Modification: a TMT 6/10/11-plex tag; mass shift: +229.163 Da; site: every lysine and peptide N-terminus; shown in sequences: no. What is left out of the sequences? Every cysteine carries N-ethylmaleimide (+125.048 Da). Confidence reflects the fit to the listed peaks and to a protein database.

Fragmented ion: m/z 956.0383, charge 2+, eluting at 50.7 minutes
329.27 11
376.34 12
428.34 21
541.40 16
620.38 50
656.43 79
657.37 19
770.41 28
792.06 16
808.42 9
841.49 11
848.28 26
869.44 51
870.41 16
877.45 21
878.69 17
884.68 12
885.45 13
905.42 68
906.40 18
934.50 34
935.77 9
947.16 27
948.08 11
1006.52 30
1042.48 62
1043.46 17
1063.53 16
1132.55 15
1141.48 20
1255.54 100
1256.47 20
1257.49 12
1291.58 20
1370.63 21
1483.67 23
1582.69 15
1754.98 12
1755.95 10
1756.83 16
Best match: VVIDNVHGCPFK, probability 99%
Modifications: only the fixed ones
Formula: C82[13C]8H141N19[15N]2O22S
Precursor error: +6.8 ppm
Bond coverage: 10 of 11
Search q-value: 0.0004
Taxon: Mus musculus
Observed mass: 1910.062 Da
Annotated peaks: {"329.27": "b1", "376.34": "y1", "428.34": "b2", "541.40": "b3", "620.38": "y3", "656.43": "b4", "657.37": "b4 13C", "770.41": "b5", "792.06": "y11²⁺", "841.49": "a6", "848.28": "y4", "869.44": "b6", "870.41": "b6 13C", "905.42": "y5", "906.40": "y5 13C", "947.16": "precursor-H2O²⁺", "1006.52": "b7", "1042.48": "y6", "1043.46": "y6 13C", "1063.53": "b8", "1141.48": "y7", "1255.54": "y8", "1256.47": "y8 13C", "1291.58": "b9", "1370.63": "y9", "1483.67": "y10", "1582.69": "y11"}

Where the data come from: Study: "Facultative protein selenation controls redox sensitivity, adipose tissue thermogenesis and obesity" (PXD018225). Origin (species): Mus musculus. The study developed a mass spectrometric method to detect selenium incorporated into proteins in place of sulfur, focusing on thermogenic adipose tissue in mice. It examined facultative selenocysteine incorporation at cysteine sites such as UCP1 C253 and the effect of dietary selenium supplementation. Digestion was done with trypsin. Instrument: LTQ Orbitrap Velos; fragmentation: CID. Low-resolution MS/MS; allow 0.5 m/z on fragment masses.